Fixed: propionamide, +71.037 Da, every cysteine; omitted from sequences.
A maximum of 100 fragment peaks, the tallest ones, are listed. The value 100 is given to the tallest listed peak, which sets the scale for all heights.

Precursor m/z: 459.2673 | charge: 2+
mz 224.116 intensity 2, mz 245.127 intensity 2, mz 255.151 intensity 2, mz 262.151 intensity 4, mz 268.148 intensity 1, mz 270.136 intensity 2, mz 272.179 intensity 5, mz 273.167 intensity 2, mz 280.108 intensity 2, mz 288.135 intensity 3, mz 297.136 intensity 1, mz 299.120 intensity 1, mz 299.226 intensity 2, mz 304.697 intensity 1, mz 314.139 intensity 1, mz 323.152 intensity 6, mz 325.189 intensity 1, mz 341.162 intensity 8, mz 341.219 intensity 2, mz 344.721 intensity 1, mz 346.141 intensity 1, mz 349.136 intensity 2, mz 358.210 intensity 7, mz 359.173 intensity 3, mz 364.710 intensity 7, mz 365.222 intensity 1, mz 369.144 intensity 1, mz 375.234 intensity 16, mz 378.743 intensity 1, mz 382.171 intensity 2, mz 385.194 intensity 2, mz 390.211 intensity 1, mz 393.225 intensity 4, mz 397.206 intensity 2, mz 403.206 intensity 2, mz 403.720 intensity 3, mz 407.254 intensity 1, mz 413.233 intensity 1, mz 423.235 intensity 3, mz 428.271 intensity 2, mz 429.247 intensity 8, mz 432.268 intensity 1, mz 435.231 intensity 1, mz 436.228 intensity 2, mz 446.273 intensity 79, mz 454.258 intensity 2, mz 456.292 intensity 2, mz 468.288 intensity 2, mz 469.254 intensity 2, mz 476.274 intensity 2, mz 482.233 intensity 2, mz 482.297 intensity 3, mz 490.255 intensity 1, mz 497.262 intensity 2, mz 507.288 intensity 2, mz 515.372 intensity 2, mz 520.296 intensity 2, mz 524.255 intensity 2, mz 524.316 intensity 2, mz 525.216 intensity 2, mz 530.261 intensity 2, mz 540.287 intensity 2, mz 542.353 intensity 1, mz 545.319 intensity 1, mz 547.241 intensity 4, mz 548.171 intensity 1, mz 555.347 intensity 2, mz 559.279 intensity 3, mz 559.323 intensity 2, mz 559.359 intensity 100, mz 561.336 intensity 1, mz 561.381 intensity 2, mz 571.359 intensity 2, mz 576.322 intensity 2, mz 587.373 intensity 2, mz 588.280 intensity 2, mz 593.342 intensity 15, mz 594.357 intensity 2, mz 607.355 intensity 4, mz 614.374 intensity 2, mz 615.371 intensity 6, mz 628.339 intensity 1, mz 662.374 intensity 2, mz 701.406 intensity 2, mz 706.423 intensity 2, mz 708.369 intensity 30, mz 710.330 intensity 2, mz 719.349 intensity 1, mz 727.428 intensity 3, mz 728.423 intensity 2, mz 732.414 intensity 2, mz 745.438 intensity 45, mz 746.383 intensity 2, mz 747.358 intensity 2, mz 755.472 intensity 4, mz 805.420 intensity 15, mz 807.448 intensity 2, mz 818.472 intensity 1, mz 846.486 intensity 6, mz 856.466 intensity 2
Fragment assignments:
262.151  y2
375.234  y3
446.273  y4
559.359  y5
745.438  y6
846.486  y7
359.173  b3
245.127  y2-NH3
358.210  y3-NH3
429.247  y4-NH3
727.428  y6-H2O
364.710  y6-NH3++
341.162  b3-H2O
288.135  internal TW
Proposed peptide: ATWLALSR (firm, 99%)
Modifications: none
Chemical formula: C42H68N12O11
Monoisotopic mass: 916.5131 Da
Explained intensity: 56%
Backbone bonds with an ion: 6 of 7
From protein: Sodium/potassium-transporting ATPase subunit alpha-1 (ATP1A1, P05023)
Position in protein: 416-423
Precursor neutral mass: 916.520 Da

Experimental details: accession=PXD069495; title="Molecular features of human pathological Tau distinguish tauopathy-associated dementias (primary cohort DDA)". Species sampled: Homo sapiens. The digestion used trypsin. The spectra were recorded on timsTOF Pro.